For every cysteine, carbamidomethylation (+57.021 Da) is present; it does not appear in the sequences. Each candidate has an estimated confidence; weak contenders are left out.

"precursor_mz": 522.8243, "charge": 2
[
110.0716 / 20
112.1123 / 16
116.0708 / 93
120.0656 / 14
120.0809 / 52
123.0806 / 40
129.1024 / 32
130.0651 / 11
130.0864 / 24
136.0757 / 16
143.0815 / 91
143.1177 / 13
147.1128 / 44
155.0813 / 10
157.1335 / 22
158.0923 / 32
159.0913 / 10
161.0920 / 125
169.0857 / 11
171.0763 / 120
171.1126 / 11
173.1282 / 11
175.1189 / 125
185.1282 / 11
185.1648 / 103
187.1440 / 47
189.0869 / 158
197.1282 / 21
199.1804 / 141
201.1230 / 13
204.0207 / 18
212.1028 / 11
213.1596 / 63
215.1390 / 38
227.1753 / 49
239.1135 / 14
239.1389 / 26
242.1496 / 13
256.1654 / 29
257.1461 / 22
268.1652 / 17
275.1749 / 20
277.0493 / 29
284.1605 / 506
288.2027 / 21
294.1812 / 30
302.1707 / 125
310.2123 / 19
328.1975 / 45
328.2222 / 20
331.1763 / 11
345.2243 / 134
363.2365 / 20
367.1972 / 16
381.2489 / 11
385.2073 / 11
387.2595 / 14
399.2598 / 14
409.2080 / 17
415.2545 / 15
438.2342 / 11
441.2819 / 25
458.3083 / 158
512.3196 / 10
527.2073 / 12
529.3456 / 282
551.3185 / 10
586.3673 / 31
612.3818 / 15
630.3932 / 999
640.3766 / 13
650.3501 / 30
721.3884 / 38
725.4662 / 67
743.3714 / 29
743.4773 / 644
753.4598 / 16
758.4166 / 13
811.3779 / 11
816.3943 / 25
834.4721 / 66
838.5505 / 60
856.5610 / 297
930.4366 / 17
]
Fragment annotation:
- 175.1189: y1
- 288.2027: y2
- 345.2243: y3
- 458.3083: y4
- 529.3456: y5
- 630.3932: y6
- 743.4773: y7
- 856.5610: y8
- 189.0869: b2
- 302.1707: b3
- 415.2545: b4
- 158.0923: y1-NH3
- 328.1975: y3-NH3
- 441.2819: y4-NH3
- 512.3196: y5-NH3
- 612.3818: y6-H2O
- 725.4662: y7-H2O
- 363.2365: y7-H2O(2+)
- 838.5505: y8-H2O
- 171.0763: b2-H2O
- 284.1605: b3-H2O
- 161.0920: a2
- 387.2595: a4
- 143.1177: int(IG-CO)
- 157.1335: int(AI-CO)
- 171.1126: int(IG)
- 185.1282: int(AI)
- 187.1440: int(TL-CO)
- 197.1282: int(TL-H2O)
- 199.1804: int(LL-CO)
- 215.1390: int(TL)
- 227.1753: int(LL)
- 242.1496: int(AIG)
- 310.2123: int(TLL-H2O)
- 328.2222: int(TLL)
- 399.2598: int(LLTA)
Leading candidate: STLLTAIGLR (secure, 99%)
Modifications: none; Chemical formula: C46H85N13O14; Calculated mass: 1043.6339 Da; Bond coverage: 8 of 9

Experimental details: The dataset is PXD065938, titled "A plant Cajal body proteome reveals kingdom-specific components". The sample was taken from Nicotiana benthamiana. Experimental condition: material: leaf; extract: streptavidin-enriched biotinylated proteins; treatment: biotin labelling; method: Q Exactive HF, top7; pooled peak list. Peptides were produced with trypsin as the protease. Fragment m/z values are singly charged equivalents where a charge could be assigned, and as recorded otherwise.